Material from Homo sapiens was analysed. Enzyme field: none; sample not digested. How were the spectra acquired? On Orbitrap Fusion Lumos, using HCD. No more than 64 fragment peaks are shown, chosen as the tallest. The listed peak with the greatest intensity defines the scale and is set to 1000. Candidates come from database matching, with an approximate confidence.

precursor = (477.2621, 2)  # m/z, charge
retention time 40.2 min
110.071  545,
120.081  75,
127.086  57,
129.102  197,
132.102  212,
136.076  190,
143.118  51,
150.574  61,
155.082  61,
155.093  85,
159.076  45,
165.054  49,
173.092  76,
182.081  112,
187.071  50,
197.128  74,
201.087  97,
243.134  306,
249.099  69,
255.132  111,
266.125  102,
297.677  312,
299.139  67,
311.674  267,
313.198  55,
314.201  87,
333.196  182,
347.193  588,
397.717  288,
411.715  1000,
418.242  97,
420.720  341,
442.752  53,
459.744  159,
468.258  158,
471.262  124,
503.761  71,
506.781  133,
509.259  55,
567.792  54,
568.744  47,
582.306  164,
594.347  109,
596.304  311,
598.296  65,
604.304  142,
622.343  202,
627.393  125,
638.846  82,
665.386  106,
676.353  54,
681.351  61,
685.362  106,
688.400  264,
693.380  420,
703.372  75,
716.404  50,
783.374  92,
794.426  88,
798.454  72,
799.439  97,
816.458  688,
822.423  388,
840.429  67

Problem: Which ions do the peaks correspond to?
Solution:
mz,ion
132.102,y1
688.400,y6
816.458,y7
266.125,b2
509.259,b4
255.132,b4++
622.343,b5
311.674,b5++
693.380,b6
347.193,b6++
822.423,b7
411.715,b7++
243.134,y2-H2O
798.454,y7-H2O
799.439,y7-NH3
249.099,b2-NH3
676.353,b6-NH3
594.347,a5
665.386,a6
794.426,a7
468.258,parent-H2O++
173.092,int AE-CO
201.087,int AE
110.071,H immonium

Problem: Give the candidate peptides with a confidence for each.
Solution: HQRSIAEL
Confidence: very high, 99%

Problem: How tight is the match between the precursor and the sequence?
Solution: The calculated m/z is 477.2618, so the error is +0.6 ppm.